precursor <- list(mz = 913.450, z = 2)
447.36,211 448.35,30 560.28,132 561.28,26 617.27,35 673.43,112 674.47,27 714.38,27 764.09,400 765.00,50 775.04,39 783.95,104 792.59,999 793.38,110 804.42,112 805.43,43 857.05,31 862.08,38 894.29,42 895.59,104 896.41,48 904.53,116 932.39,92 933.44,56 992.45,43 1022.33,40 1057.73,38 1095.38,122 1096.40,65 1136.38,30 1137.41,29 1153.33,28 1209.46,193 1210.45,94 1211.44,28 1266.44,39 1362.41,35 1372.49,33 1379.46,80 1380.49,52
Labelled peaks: 447.36 y4, 560.28 y5, 673.43 y6, 804.42 y7, 932.39 y8, 1095.38 y9, 1209.46 y10, 1372.49 y11, 764.09 y13 2+, 792.59 y14 2+, 857.05 y15 2+, 617.27 b6, 894.29 b8, 1022.33 b9, 1153.33 b10, 1266.44 b11, 1379.46 b12, 714.38 b7-NH3, 1136.38 b10-NH3, 1362.41 b12-NH3, 904.53 precursor-H2O 2+, 448.35 y4 isotope, 561.28 y5 isotope, 674.47 y6 isotope, 805.43 y7 isotope, 933.44 y8 isotope, 1096.40 y9 isotope, 1210.45 y10 isotope, 1380.49 b12 isotope
Rank 1: LEGPGYNYQMLLSQGR
Conf.: secure, 99%
Elemental formula: C80H124N22O25S | Calculated monoisotopic mass: 1824.8829 Da | Explained intensity: 84% | Bond coverage: 11 of 15 | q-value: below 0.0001 | Taxon: Bemisia tabaci | Observed mass: 1824.885 Da

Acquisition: Sample source (organism): Bemisia tabaci. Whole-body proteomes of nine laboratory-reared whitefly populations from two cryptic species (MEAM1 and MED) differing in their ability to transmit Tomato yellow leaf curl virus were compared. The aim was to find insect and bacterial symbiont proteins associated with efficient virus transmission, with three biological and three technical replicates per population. Recorded for this sample: material: whole adult insects; medium: cotton seedlings. Proteins were subjected to digestion with trypsin. Which instrument? LTQ Orbitrap Velos. Low-resolution MS/MS; allow 0.5 m/z on fragment masses.